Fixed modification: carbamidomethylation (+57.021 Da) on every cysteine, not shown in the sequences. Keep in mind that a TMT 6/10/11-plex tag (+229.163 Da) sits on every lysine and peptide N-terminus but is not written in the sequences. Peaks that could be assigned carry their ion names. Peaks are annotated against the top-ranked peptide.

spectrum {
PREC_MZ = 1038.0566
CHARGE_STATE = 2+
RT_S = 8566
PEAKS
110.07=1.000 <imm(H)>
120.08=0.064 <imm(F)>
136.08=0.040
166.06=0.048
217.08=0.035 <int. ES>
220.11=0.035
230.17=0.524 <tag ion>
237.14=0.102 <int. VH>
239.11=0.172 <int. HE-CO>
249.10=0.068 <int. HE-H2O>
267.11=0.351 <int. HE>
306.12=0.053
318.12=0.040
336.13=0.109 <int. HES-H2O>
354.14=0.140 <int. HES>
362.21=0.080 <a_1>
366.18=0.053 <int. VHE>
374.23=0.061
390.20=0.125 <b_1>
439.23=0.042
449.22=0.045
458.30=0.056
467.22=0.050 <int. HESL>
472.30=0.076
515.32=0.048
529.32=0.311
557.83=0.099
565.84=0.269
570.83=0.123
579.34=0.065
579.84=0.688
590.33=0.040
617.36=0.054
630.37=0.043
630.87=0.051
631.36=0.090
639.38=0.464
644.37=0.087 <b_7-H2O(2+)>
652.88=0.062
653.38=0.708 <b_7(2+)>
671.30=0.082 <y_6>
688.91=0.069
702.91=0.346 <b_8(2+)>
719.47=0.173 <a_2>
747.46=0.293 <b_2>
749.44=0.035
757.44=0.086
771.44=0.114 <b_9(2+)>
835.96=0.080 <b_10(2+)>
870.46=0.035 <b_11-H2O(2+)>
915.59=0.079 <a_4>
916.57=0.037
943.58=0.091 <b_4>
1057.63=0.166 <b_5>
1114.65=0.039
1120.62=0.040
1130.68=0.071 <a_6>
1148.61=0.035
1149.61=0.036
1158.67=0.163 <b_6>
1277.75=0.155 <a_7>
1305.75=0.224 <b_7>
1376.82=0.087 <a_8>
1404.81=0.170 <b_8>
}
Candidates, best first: {"CKPVNTFVHESLAD": "99%"}
PTMs: only the fixed ones | Theoretical neutral mass: 2074.0923 Da | Mass error: +3.1 ppm | Backbone bonds with an ion: 9 of 13 | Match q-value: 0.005 | Source protein: Ribonuclease pancreatic (RNASE1, P61823) | Residues: 66-79 | Observed mass: 2074.099 Da | Order not shown by the fragments: P3-V4, S11-D14

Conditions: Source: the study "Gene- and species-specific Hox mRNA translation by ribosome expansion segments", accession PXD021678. Sampled organism(s): Mus musculus. The digestion used trypsin. Fragmentation: HCD; instrument: LTQ Orbitrap Elite.